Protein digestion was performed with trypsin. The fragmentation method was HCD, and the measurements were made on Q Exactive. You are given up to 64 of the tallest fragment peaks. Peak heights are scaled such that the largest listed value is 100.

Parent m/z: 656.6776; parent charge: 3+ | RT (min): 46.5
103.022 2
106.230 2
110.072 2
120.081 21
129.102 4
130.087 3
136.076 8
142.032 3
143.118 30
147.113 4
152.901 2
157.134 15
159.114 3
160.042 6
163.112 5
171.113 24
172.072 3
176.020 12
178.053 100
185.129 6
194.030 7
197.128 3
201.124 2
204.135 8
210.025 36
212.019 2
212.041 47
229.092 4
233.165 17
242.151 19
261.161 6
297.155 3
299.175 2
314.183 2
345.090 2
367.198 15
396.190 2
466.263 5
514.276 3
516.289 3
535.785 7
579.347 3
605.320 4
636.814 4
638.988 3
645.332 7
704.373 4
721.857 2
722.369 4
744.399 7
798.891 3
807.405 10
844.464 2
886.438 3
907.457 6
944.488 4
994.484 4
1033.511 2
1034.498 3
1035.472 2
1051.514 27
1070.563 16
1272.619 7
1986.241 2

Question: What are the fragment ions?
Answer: 110.072 immonium H, 129.102 y1-H2O, 130.087 y1-NH3, 136.076 immonium Y, 143.118 a2, 147.113 y1, 171.113 b2, 204.135 y2, 229.092 GNG internal, 242.151 b3, 367.198 y3, 466.263 y4, 535.785 y9++, 579.347 y5, 636.814 y11++, 704.373 PEHQLV internal, 721.857 y13++, 798.891 y15-NH3++, 807.405 y15++, 844.464 y7, 1070.563 y9, 1272.619 y11

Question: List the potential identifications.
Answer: GIAIGNGLSDPEHQLVYGK
Match probability: 99%

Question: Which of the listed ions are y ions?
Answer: y1, y2, y3, y4, y5, y7, y9, y11, y13 and y15.

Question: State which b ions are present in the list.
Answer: b2 and b3.